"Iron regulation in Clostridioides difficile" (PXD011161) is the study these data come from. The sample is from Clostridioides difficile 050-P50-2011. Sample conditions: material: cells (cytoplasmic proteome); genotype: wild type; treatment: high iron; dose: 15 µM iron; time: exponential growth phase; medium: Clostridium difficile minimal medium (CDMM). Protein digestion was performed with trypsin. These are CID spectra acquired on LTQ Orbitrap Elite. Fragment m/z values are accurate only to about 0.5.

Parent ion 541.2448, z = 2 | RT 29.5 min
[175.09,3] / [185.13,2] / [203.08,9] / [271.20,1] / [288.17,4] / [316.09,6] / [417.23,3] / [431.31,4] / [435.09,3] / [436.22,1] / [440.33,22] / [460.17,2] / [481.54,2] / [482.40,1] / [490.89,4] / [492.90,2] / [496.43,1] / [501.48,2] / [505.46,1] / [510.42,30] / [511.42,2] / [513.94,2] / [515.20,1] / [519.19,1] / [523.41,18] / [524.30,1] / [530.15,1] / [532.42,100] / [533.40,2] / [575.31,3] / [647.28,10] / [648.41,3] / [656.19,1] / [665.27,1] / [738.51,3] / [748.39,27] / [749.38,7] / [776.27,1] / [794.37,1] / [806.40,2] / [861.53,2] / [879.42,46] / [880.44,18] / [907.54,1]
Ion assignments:
288.17 → y2 +IR
647.28 → y5 +DDE
748.39 → y6 +T
879.42 → y7 +M
440.33 → y7++
490.89 → y8++ +T
203.08 → b2 +TT
435.09 → b4 +MT
665.27 → b6 +DD
431.31 → y7-H2O++
185.13 → b2-H2O
316.09 → b3-H2O
532.42 → prec-H2O++
436.22 → b4 isotope
648.41 → y5 isotope
749.38 → y6 isotope
880.44 → y7 isotope
First choice: TTMTDDEIR
Assignment confidence: firm
Mods: none | Molecular formula: C42H72N12O19S | Calculated mass: 1080.4757 Da | Explained intensity: 75% | Cleavages seen: 6 of 8 | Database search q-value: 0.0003 | Observed mass: 1080.475 Da | Order not shown by the fragments: I8-R9